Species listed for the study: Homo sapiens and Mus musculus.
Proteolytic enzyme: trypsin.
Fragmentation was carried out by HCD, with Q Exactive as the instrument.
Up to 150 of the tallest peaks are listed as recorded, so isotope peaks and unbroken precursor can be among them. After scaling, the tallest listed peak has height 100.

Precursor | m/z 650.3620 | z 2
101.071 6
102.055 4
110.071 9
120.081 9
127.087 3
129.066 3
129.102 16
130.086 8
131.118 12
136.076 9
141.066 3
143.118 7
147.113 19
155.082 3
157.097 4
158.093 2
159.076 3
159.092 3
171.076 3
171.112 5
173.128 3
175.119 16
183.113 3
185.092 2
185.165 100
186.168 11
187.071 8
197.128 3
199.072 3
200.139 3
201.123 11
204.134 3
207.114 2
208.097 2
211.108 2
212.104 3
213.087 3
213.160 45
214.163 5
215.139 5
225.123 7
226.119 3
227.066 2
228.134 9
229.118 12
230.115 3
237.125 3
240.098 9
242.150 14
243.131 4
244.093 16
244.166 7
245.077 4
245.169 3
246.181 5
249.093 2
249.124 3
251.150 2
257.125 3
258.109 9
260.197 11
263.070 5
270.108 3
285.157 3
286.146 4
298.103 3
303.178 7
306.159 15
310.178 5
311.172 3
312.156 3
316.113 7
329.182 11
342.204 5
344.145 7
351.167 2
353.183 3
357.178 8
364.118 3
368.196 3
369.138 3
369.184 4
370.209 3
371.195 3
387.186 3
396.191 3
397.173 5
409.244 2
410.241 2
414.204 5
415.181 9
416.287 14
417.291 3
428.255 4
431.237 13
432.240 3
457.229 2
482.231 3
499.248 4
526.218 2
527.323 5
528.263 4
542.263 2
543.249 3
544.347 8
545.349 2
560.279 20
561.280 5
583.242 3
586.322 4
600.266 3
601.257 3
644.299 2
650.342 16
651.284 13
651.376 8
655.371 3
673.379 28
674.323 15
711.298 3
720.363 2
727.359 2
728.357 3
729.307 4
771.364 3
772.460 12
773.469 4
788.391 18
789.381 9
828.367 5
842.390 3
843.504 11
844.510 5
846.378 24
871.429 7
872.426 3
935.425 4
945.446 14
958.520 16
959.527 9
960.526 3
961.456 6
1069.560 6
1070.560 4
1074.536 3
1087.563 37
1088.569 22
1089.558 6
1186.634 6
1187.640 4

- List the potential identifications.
  IVEDAVEQGVLK
Confidence: 99%

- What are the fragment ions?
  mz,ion
147.113,y1
260.197,y2
416.287,y4
544.347,y5
772.460,y7
958.520,y9
1087.563,y10
1186.634,y11
213.160,b2
342.204,b3
457.229,b4
528.263,b5
129.102,y1-H2O
130.086,y1-NH3
527.323,y5-NH3
655.371,y6-H2O
1069.560,y10-H2O
185.165,a2
285.157,internal-QGV
298.103,internal-EDA-H2O
316.113,internal-EDA
344.145,internal-VED
357.178,internal-VEQ
415.181,internal-VEDA
101.071,imm. Q
102.055,imm. E
186.168,a2 13C
214.163,b2 13C
417.291,y4 13C
545.349,y5 13C
773.469,y7 13C
959.527,y9 13C
960.526,y9 13C2
1070.560,y10-H2O 13C
1088.569,y10 13C
1187.640,y11 13C
Looks chimeric with: LQQELDDATM[Oxidation]DLEQQR (3+), giving y1 175.119, b2 242.150, y2 303.178, b3 370.209, y3 431.237, b4 499.248, y4 560.279, b6 727.359, y6 788.391, b7 842.390, y7 935.425